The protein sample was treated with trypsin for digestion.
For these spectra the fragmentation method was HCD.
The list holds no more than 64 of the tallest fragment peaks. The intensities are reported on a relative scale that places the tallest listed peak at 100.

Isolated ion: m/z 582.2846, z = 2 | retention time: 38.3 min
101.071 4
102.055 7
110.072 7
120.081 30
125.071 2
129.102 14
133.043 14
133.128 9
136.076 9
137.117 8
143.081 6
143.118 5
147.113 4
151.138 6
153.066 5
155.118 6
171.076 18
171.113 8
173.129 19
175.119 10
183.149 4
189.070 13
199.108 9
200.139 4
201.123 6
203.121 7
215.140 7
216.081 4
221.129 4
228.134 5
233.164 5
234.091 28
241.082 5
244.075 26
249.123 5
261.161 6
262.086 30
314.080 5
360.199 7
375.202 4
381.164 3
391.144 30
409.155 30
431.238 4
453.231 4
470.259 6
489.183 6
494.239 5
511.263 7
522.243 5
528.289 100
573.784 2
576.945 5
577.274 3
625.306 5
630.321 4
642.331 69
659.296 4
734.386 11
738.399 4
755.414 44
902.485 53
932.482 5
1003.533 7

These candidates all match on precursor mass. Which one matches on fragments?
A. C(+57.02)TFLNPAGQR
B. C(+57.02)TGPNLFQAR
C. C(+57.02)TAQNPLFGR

The answer is A, C(+57.02)TFLNPAGQR. A count of matched b and y ions gives 11 for A, 4 for B and 4 for C.

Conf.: 99%
Explained peaks:
m/z 175.119: y(1)
m/z 360.199: y(3)
m/z 431.238: y(4)
m/z 528.289: y(5)
m/z 642.331: y(6)
m/z 755.414: y(7)
m/z 902.485: y(8)
m/z 1003.533: y(9)
m/z 262.086: b(2)
m/z 409.155: b(3)
m/z 522.243: b(4)
m/z 511.263: y(5)-NH3
m/z 625.306: y(6)-NH3
m/z 244.075: b(2)-H2O
m/z 391.144: b(3)-H2O
m/z 133.043: a(1)
m/z 234.091: a(2)
m/z 200.139: internal LN-CO
m/z 221.129: internal TF-CO
m/z 228.134: internal LN
m/z 233.164: internal FL-CO
m/z 249.123: internal TF
m/z 261.161: internal FL
m/z 375.202: internal FLN
m/z 101.071: imm(Q)
m/z 120.081: imm(F)